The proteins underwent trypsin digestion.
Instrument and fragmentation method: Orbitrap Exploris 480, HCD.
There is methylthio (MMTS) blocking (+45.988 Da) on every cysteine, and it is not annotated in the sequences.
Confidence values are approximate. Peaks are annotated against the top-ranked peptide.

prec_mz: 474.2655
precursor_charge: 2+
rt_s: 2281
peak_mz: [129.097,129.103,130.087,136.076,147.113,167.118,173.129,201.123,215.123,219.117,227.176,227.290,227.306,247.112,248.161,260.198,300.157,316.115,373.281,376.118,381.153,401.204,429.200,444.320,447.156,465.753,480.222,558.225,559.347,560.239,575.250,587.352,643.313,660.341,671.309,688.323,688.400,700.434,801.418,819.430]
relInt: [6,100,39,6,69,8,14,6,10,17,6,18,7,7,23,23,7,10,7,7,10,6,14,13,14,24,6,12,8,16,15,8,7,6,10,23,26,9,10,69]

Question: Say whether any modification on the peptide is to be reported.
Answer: None to report.

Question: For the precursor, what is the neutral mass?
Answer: 946.516 Da, i.e. (m/z − 1.00728) × 2.

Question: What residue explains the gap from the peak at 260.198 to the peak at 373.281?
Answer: The gap comes to 113.083. The residue that fits is leucine or isoleucine (L/I), residue mass 113.084.

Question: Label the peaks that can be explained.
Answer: 147.113 [y1 +K]; 260.198 [y2 +I]; 373.281 [y3 +L]; 444.320 [y4 +A]; 559.347 [y5 +D]; 819.430 [y7 +ME]; 575.250 [b5]; 801.418 [b7 +LI]; 129.103 [y1-H2O]; 130.087 [y1-NH3]; 558.225 [b5-NH3]; 671.309 [b6-NH3]; 465.753 [precursor-NH3++]; 227.176 [int(LI)]; 300.157 [int(DAL)]; 316.115 [int(EDA)]; 376.118 [int(MED)]; 429.200 [int(EDAL)]; 447.156 [int(MEDA)]

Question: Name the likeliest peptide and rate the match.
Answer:
1. KMEDALIK [0.99]